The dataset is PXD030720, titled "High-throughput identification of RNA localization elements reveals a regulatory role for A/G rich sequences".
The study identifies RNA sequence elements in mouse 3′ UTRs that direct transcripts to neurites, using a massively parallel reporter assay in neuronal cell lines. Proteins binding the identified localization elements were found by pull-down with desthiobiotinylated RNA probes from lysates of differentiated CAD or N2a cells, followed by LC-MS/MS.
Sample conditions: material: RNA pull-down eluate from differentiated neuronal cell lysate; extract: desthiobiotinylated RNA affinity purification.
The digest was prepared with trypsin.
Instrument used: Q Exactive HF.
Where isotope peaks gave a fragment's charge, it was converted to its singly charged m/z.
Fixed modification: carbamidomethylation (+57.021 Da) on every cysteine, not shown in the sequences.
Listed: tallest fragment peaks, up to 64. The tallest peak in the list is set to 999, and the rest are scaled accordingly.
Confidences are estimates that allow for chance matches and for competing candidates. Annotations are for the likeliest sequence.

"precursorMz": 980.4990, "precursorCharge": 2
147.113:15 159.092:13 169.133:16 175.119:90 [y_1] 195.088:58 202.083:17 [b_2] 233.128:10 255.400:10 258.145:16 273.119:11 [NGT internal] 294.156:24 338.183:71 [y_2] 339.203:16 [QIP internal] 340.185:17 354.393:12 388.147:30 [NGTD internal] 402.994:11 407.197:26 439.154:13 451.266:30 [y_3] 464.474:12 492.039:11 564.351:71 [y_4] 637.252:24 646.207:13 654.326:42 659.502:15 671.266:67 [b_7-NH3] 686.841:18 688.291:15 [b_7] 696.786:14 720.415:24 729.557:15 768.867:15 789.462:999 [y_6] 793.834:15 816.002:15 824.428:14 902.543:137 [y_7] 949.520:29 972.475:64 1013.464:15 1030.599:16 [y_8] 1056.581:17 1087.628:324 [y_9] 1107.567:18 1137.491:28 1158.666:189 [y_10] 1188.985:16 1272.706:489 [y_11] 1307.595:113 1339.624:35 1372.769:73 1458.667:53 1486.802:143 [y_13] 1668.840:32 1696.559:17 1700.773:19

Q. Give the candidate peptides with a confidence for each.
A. SNNGTDVNAGQIPQLLYR (firm, 99%)

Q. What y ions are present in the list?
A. y1, y2, y3, y4, y6, y7, y8, y9, y10, y11 and y13.